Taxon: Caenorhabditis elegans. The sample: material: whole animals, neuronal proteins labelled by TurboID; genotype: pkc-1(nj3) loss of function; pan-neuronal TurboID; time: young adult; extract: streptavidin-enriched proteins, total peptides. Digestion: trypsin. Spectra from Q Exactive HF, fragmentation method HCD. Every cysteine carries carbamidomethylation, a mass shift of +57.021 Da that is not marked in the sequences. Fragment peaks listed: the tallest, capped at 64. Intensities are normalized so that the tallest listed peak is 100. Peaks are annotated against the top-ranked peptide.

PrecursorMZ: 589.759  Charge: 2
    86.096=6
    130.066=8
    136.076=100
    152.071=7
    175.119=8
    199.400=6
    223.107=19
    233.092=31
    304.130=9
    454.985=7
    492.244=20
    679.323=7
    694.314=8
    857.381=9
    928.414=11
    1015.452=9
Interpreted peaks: 175.119 y1 | 492.244 y4 | 694.314 y5 | 857.381 y6 | 928.414 y7 | 1015.452 y8 | 233.092 b2-H2O | 304.130 b3-H2O | 223.107 a2 | 136.076 Y immonium
Interpretation: YSAYW[+15.9949]ESTR - very likely, 90%
Molecular formula: C53H71N13O18
Theoretical neutral mass: 1177.5040 Da
Share of listed intensity explained: 85%
Cleavages seen: 6 of 8
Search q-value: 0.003
Protein's organism: Caenorhabditis elegans